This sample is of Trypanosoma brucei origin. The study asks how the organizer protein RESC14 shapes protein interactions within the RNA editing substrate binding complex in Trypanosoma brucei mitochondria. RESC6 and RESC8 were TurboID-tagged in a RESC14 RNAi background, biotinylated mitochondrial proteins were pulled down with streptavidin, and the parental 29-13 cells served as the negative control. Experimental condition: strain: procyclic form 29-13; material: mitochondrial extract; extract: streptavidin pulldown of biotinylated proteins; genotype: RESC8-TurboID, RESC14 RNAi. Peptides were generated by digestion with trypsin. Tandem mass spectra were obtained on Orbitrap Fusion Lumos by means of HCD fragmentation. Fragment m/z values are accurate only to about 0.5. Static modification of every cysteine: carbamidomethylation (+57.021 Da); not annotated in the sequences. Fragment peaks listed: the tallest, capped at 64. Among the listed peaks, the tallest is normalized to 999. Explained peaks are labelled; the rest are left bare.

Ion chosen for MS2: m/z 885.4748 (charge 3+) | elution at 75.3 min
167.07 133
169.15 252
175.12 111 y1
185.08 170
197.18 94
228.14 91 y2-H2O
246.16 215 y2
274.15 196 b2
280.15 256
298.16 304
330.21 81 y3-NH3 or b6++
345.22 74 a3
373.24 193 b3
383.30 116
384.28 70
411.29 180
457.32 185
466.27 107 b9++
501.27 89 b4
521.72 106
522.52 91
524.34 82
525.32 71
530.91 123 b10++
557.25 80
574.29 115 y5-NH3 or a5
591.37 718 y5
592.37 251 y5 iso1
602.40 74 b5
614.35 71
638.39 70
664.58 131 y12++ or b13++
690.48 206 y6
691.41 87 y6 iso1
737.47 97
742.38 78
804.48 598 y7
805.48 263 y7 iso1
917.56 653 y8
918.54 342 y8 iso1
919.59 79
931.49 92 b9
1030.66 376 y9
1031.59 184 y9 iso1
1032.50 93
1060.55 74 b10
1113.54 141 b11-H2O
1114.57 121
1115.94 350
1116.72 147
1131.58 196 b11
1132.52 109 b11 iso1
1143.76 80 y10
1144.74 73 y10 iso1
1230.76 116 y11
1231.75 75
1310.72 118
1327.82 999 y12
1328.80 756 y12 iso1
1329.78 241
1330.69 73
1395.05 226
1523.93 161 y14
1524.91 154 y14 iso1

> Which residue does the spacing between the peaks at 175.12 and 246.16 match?
Taking the difference yields 71.04, in agreement with alanine (A), residue mass 71.04.

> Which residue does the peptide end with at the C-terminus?
The residue is arginine (R).

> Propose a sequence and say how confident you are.
CLVQTGGNTEAPVPSLILNVPFTAR
Posterior probability: 99%

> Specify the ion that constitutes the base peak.
m/z 1327.82 is labelled y12, which refers to the last 12 residues (PSLILNVPFTAR), charge 1+.

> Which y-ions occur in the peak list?
y1, y2, y5, y6, y7, y8, y9, y10, y11, y12 and y14.

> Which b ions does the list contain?
b2, b3, b4, b5, b9, b10 and b11.